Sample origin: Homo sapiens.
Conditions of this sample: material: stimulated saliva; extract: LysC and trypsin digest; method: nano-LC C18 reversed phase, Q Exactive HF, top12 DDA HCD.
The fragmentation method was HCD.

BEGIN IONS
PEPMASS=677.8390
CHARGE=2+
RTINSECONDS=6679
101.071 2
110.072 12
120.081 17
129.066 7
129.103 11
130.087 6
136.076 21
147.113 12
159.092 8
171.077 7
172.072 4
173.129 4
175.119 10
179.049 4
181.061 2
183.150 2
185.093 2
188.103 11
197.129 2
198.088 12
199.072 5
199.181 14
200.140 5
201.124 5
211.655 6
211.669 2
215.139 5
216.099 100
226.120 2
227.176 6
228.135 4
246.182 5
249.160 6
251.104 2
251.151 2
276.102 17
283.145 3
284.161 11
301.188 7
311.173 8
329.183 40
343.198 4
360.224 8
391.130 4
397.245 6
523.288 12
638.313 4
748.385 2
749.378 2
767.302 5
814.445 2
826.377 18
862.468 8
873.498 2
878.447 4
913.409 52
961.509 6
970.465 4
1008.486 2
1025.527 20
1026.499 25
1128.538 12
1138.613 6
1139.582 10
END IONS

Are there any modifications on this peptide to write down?
No modifications to list.

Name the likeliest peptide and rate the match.
TNLLSGMDYNVK, firm

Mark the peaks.
y1-H2O 129.10, y1-NH3 130.09, Imm-Y 136.08, y1 147.11, int LS-CO 173.13, a2 188.10, b2-H2O 198.09, b2-NH3 199.07, int LL-CO 199.18, int NL-CO 200.14, int LS 201.12, b2 216.10, int LL 227.18, int NL 228.14, y2 246.18, int SGM 276.10, a3 301.19, b3-H2O 311.17, b3 329.18, y3-NH3 343.20, y3 360.22, int SGMD 391.13, y4 523.29, y5 638.31, y7 826.38, y8 913.41, y9-H2O 1008.49, y9 1026.50, y10 1139.58

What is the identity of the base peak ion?
The ion at m/z 216.099 is b2, corresponding to the first 2 residues (TN), charge 1+.

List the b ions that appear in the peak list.
b2 and b3.

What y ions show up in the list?
y1, y2, y3, y4, y5, y7, y8, y9 and y10.